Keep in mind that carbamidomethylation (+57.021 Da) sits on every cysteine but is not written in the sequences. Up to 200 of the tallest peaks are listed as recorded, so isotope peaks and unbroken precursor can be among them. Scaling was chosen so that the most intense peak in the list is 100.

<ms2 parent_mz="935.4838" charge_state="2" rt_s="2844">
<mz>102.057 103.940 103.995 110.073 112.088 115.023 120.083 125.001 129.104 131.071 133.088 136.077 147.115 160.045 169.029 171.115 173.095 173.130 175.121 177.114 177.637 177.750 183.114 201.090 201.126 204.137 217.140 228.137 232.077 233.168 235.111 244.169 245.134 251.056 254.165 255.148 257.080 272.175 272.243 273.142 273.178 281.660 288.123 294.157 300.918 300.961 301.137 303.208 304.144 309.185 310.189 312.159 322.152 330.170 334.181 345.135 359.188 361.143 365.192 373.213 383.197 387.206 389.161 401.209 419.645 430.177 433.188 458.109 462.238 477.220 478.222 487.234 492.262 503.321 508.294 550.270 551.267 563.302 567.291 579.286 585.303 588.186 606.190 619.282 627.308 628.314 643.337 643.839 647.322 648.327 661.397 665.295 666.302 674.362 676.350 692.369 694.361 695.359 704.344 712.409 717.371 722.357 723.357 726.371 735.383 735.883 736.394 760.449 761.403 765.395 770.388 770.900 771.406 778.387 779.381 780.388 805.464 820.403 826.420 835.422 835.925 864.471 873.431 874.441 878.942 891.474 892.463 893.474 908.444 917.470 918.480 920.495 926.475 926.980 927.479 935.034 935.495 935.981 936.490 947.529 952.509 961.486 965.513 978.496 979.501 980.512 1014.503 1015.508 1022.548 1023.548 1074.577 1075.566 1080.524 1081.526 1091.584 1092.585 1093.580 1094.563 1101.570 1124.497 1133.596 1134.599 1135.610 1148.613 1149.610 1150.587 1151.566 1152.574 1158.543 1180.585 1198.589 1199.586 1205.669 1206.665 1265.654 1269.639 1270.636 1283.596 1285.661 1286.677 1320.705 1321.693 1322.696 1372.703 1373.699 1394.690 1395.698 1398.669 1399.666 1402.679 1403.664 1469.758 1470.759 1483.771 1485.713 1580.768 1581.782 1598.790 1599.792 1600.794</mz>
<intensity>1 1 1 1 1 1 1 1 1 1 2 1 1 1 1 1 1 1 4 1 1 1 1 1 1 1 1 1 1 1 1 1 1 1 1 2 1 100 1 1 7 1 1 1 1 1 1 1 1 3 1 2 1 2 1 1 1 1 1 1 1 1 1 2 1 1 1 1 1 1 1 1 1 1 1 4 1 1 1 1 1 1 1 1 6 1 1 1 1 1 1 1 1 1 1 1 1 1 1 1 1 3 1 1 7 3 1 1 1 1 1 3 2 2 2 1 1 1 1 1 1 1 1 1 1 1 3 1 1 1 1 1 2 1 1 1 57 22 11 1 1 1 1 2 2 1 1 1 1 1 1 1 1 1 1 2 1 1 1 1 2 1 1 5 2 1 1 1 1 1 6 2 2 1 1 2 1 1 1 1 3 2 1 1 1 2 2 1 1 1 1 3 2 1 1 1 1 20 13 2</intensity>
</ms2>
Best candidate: LSEAPSHGLSIIDYDPR
Reliability: 99%
Could also be: none in contention
Mods: none
Molecular formula: C82H128N22O28
Calculated monoisotopic mass: 1868.9268 Da
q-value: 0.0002
Protein's organism: Carnobacterium divergens
Neutral mass: 1868.953 Da
Order not shown by the fragments: none
Peak identities: 272.175 y2, 1598.790 b15, 1599.792 b15+i, 273.178 y2+i, 735.383 y13^2, 1148.613 y10, 550.270 y4, 175.121 y1, 1320.705 b13, 1469.758 y13, 735.883 y13^2+i, 892.463 b9, 770.900 y14^2, 722.357 b7, 978.496 y8, 926.475 precursor-18^2, 979.501 y8+i, 1470.759 y13+i, 330.170 b3, 255.148 y2-17, 1149.610 y10+i, 401.209 b4, 312.159 b3-18, 1600.794 b15+2i, 771.406 y14^2+i, 779.381 b8, 778.387 y6, 1092.585 b11, 1205.669 b12, 1285.661 y11, 288.123 internal-SEA, 694.361 a7, 201.126 b2, 926.980 precursor-18^2+i, 254.165 y2-18, 665.295 y5, 1091.584 y9, 643.337 y11^2, 704.344 b7-18, 1580.768 b15-18, 835.422 y15^2, 893.474 b9+i, 891.474 y7, 1074.577 b11-18, 864.471 a9, 723.357 b7+i, 492.262 internal-PSHGL, 878.942 y16^2, 1581.782 b15-18+i, 1206.665 b12+i, 1372.703 y12, 173.130 a2, 1483.771 b14, 110.073 imm H, 643.839 y11^2+i, 383.197 b4-18, 1093.580 b11+i, 961.486 b10-18, 201.090 internal-EA, 835.925 y15^2+i, 826.420 y15-18^2, 387.206 y3, 780.388 b8+i, 1373.699 y12+i, 183.114 b2-18, 980.512 y8+2i, 927.479 precursor-18^2+2i, 695.359 a7+i, 136.077 imm Y, 666.302 y5+i, 874.441 b9-18, 373.213 a4, 585.303 b6, 567.291 b6-18, 171.115 internal-GL, 112.088 imm R-17, 102.057 imm E, 726.371 y13-18^2, 173.095 internal-EA-28

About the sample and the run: Conditions of this sample: material: bacterial cells; medium: meat simulation medium; time: exponential growth phase. Peptides were generated by digestion with trypsin. The instrument was Q Exactive HF-X, and the fragmentation method was HCD.